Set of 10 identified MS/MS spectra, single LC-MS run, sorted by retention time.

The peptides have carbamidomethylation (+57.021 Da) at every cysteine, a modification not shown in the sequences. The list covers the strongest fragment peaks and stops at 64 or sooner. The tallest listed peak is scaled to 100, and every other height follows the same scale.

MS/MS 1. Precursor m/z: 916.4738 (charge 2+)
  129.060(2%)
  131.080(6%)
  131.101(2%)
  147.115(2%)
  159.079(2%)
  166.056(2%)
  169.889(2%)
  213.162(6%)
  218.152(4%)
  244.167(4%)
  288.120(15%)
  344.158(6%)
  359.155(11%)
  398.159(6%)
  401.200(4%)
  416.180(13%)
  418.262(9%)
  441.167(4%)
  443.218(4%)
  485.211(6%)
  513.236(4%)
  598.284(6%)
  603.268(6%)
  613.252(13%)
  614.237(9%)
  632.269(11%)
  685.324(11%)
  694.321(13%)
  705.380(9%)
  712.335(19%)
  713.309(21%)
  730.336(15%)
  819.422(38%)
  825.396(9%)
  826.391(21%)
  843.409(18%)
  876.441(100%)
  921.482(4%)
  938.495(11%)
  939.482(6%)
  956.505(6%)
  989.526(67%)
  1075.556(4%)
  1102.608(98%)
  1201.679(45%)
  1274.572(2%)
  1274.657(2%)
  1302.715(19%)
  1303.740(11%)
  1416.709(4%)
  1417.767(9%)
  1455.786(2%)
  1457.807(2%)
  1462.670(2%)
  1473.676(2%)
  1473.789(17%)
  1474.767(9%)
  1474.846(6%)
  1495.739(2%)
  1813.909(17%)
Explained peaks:
ion	m/z
y1	147.115
y2	218.152
y4	418.262
y7	705.380
y9	819.422
y10	876.441
y11	989.526
y12	1102.608
y13	1201.679
y14	1302.715
y16	1473.789
b2	159.079
b3	288.120
b4	359.155
b5	416.180
b8	730.336
b9	843.409
b10	956.505
y16-H2O	1455.786
b7-H2O	613.252
b7-NH3	614.237
b8-H2O	712.335
b8-NH3	713.309
b9-H2O	825.396
b9-NH3	826.391
b10-H2O	938.495
b10-NH3	939.482
a2	131.080
internal AGNT	344.158
Top candidate: SAEAGNTVIIGGGDTATVAK
Assignment confidence: 0.99
Competing matches: none close

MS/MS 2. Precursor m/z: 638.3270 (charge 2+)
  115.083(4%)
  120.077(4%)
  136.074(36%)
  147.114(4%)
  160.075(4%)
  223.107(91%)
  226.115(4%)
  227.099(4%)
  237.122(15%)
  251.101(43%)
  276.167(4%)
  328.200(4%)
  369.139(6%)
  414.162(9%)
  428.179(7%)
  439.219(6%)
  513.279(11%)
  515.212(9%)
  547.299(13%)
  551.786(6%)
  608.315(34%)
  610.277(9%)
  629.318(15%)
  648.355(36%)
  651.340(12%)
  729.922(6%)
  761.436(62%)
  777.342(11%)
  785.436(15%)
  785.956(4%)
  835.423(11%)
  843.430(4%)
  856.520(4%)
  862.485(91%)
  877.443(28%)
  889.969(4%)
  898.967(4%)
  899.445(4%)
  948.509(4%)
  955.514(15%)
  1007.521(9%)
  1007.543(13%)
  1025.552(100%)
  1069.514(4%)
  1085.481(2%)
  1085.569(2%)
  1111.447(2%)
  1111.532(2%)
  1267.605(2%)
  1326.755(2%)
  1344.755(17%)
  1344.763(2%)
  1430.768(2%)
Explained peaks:
ion	m/z
y1	147.114
y5	547.299
y6	648.355
y7	761.436
y8	862.485
y9	1025.552
y9++	513.279
b2	251.101
b3	414.162
b4	515.212
y9-H2O	1007.543
b5-H2O	610.277
b10-H2O	1111.532
a2	223.107
prec-H2O++	629.318
internal YYT	428.179
imm. Y	136.074
Top candidate: SYYTLTDSVVK
Assignment confidence: 0.99
Competing matches: none close

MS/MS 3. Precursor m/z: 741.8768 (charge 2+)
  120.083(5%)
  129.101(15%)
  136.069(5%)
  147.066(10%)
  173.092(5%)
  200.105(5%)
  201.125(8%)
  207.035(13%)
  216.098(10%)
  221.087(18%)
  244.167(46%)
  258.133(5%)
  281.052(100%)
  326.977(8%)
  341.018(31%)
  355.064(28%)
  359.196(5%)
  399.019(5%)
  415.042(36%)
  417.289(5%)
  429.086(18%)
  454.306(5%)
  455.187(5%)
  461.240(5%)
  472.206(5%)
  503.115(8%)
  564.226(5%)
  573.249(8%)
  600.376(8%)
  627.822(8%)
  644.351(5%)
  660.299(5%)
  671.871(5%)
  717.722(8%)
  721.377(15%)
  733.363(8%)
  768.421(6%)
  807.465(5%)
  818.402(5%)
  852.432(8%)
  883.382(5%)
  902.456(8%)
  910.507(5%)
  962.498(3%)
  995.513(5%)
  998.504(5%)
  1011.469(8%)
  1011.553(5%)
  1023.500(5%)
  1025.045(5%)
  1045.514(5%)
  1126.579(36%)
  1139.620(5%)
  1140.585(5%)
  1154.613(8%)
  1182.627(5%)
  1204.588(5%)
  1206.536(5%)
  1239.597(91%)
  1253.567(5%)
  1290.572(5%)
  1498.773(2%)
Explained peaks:
ion	m/z
y2	244.167
y3	359.196
y5	600.376
y7	910.507
y8	1011.553
y9	1126.579
y10++	627.822
b4	472.206
b5	573.249
b7	883.382
b10	1239.597
y1-H2O	129.101
a2	201.125
prec-NH3++	733.363
imm. F	120.083
Top candidate: DLQDTFYLKDPK
Assignment confidence: 0.99
Competing matches: none close

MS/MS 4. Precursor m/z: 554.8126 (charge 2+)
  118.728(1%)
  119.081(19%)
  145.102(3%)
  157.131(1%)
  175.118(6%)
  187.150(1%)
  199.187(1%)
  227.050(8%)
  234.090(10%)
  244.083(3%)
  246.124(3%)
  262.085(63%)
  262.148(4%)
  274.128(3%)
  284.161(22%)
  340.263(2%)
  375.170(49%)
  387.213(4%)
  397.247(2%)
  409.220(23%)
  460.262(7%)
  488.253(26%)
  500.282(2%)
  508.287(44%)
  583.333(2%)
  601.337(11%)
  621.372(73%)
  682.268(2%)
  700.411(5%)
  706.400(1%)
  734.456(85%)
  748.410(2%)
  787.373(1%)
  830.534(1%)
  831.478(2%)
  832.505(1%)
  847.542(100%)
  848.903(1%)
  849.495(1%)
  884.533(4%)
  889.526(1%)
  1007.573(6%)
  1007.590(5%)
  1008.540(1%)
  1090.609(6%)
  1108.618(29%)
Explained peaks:
ion	m/z
y1	175.118
y2	262.148
y3	409.220
y4	508.287
y5	621.372
y6	734.456
y7	847.542
y8	1007.573
b2	262.085
b3	375.170
b4	488.253
b5	601.337
b6	700.411
b5-H2O	583.333
a2	234.090
a4	460.262
prec	1108.618
internal LLI	340.263
Top candidate: TCLLIVFSR
Assignment confidence: 0.99
Competing matches: none close

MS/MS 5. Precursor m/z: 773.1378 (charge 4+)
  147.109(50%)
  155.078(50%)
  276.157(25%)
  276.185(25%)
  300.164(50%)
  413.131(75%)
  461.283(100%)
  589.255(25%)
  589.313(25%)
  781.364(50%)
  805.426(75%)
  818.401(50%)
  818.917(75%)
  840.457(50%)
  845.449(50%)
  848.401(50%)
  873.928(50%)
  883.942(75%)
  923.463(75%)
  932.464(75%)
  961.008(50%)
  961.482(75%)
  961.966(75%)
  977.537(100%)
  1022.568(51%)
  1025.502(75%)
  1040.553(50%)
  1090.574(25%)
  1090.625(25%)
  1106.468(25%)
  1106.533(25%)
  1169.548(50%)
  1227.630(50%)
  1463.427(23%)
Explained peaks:
ion	m/z
y4	461.283
y7	805.426
y9	977.537
y10	1090.625
y15++	818.401
y17++	932.464
y19++	1025.502
b9	1040.553
y16-H2O++	873.928
b8-H2O	923.463
Top candidate: LSLHEPYTVEGVEADDLMLTACLAASRK
Assignment confidence: 0.90
Competing matches: none close

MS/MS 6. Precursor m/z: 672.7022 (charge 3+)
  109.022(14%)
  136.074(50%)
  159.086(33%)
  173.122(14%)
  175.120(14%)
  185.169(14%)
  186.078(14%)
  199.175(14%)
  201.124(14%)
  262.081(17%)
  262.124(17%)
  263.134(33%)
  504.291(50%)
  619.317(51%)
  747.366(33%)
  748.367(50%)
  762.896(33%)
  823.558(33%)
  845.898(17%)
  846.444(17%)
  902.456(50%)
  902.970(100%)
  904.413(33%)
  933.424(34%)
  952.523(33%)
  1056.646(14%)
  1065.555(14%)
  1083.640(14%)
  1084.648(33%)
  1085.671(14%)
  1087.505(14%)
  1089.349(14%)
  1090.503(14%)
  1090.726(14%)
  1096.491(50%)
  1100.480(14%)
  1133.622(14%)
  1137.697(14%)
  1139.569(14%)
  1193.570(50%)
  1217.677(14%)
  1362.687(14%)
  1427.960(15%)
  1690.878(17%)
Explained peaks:
ion	m/z
y1	175.120
y6	747.366
y8	1096.491
y9	1193.570
y13	1690.878
y14++	902.456
b9	1083.640
imm. Y	136.074
Top candidate: LVIDRLLPYWQDELSR
Assignment confidence: 0.90
Competing matches: none close

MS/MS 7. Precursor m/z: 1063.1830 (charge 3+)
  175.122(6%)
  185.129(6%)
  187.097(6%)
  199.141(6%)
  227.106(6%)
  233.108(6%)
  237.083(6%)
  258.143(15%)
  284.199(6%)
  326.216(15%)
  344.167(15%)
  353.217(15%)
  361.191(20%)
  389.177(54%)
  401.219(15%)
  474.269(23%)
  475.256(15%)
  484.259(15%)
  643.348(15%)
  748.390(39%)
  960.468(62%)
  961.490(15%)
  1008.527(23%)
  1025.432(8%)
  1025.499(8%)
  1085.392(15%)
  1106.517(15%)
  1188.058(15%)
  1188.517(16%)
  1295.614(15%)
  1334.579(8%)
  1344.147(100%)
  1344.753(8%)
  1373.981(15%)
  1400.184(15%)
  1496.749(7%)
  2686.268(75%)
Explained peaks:
ion	m/z
y1	175.122
y3	401.219
y6	748.390
y8	960.468
y19++	1106.517
y20++	1188.058
y23	2686.268
y24++	1400.184
y5-H2O	643.348
b5-H2O	484.259
internal PTLY	475.256
Top candidate: GSMLIPTLYPALHDPEVYDDPDSFIPER
Assignment confidence: 0.90
Competing matches: none close

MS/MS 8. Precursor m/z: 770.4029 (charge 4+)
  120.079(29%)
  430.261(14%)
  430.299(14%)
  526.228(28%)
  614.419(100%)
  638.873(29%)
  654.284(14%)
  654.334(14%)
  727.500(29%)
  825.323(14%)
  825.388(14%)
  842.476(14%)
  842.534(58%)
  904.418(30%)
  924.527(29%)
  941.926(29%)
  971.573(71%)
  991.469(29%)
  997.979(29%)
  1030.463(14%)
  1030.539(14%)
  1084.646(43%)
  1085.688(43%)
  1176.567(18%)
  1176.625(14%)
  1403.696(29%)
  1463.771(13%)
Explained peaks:
ion	m/z
y4	430.299
y6	614.419
y7	727.500
y8	842.534
y9	971.573
y10	1084.646
b10	1176.567
b17++	997.979
b9-H2O	1030.463
imm. F	120.079
Top candidate: FDDTNPTKEKVEFQDSIIEDLALLGIK
Assignment confidence: 0.90
Competing matches: none close

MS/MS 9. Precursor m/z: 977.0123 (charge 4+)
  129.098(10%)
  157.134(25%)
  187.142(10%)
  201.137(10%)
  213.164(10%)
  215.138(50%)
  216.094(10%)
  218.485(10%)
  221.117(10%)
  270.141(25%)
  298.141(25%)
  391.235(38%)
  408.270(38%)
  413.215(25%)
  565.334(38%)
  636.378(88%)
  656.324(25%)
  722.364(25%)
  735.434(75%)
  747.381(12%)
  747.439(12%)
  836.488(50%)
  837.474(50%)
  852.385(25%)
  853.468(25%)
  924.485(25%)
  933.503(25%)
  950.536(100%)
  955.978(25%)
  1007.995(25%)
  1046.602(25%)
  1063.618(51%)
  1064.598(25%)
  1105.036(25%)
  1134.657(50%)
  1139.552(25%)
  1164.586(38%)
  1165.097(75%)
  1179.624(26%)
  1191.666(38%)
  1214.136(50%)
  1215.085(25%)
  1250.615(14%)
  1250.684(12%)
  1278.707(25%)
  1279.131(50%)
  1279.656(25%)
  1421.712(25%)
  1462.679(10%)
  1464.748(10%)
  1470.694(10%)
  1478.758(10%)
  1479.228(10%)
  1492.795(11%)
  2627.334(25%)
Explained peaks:
ion	m/z
y5	565.334
y6	636.378
y7	735.434
y8	836.488
y9	950.536
y10	1063.618
y11	1134.657
y12	1191.666
y13	1278.707
y15	1478.758
b2	215.138
b22++	1164.586
b23++	1214.136
b25	2627.334
b28++	1421.712
y9-NH3	933.503
y10-NH3	1046.602
a2	187.142
b22++ M+1	1165.097
Top candidate: LTGFPFETAPNKFEALAAHDAVVEASGALNTVAASLFK
Assignment confidence: 0.90
Competing matches: none close

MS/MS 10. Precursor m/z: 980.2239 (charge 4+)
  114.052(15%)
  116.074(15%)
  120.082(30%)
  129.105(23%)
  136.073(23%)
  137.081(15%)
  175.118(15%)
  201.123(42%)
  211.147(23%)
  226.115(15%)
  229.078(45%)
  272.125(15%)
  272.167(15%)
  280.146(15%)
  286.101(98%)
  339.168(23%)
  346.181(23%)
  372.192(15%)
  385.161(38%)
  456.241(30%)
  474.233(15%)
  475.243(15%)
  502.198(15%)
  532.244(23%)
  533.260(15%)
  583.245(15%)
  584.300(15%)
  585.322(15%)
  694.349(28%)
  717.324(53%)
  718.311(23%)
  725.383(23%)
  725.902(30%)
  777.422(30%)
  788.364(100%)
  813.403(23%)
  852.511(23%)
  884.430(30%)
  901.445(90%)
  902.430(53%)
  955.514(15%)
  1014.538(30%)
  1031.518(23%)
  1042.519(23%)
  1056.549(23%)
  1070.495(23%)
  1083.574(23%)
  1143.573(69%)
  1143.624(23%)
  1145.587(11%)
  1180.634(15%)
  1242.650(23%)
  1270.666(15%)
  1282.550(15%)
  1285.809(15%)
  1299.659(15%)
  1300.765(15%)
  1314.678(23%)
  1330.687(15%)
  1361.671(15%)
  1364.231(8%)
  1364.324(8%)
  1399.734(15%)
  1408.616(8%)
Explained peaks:
ion	m/z
y1	175.118
y3	346.181
y4	474.233
y9	1014.538
y10	1143.573
y11	1242.650
b2	229.078
b3	286.101
b5	532.244
b7	717.324
b8	788.364
b9	901.445
b13	1299.659
b9-NH3	884.430
internal DGV	272.125
imm. F	120.082
imm. Y	136.073
Top candidate: (+42.01)-ADGVFQGAIGIDLGTTYSCVATYDSAVEIIANEQGNR
Assignment confidence: 0.90
Competing matches: none close

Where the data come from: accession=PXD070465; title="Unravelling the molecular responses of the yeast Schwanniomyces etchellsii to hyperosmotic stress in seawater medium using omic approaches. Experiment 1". Schwanniomyces etchellsii was grown in freshwater-based (YPD) or seawater-based (SW-YPD) medium and sampled at different growth stages. Proteomes were compared to find molecular features behind its halotolerance. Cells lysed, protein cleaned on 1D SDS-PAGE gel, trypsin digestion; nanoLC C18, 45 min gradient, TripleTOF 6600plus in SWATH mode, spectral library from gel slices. Experimental condition: organism: Schwanniomyces etchellsii; strain: CECT 11406; material: yeast cells. The digestion used trypsin. Instrument of acquisition: TripleTOF 6600+.